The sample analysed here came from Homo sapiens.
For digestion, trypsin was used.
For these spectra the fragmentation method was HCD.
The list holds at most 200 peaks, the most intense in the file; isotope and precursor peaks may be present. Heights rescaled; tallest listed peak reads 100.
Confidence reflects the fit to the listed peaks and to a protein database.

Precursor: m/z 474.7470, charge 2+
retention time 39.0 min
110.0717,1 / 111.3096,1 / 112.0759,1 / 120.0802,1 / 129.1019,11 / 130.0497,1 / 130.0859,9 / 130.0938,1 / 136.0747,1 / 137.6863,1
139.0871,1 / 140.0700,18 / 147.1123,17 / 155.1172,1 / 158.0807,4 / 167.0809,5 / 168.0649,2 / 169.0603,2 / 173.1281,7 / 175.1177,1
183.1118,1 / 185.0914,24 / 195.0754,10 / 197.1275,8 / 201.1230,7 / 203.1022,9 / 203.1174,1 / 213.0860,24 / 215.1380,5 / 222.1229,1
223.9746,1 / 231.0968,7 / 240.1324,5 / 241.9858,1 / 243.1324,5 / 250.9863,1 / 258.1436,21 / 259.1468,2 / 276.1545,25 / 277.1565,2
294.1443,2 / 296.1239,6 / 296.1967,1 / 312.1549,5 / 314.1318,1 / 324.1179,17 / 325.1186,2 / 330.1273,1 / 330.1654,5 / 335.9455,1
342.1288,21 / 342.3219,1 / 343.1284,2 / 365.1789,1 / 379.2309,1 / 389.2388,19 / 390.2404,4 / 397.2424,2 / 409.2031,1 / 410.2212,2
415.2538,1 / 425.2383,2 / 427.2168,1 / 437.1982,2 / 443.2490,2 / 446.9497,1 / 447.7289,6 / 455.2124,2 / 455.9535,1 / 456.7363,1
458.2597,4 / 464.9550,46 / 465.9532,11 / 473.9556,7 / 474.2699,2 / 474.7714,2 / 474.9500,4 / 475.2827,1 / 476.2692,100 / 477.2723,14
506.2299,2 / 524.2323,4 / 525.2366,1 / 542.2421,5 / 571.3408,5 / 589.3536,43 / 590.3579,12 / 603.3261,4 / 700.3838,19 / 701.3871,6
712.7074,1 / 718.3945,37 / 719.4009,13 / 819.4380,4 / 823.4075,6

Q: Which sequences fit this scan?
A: ETELSLQ(deam)K 99%

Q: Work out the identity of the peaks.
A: 147.1123 -> y1; 276.1545 -> y2; 389.2388 -> y3; 589.3536 -> y5; 718.3945 -> y6; 819.4380 -> y7; 410.2212 -> y7^2; 231.0968 -> b2; 129.1019 -> y1-H2O; 130.0859 -> y1-NH3; 258.1436 -> y2-H2O; 458.2597 -> y4-H2O; 571.3408 -> y5-H2O; 700.3838 -> y6-H2O; 213.0860 -> b2-H2O; 342.1288 -> b3-H2O; 455.2124 -> b4-H2O; 542.2421 -> b5-H2O; 203.1022 -> a2; 173.1281 -> int(LS-CO); 183.1118 -> int(LS-H2O); 201.1230 -> int(LS); 215.1380 -> int(EL-CO); 243.1324 -> int(EL); 312.1549 -> int(ELS-H2O); 330.1654 -> int(ELS); 443.2490 -> int(ELSL); 259.1468 -> y2-H2O M+1; 277.1565 -> y2 M+1; 390.2404 -> y3 M+1; 590.3579 -> y5 M+1; 701.3871 -> y6-H2O M+1; 719.4009 -> y6 M+1

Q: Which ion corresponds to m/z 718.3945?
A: m/z: 718.3945 | Ion: y6 | Description: the last 6 residues (ELSLQK), charge 1+

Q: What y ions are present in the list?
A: y1, y2, y3, y5, y6 and y7.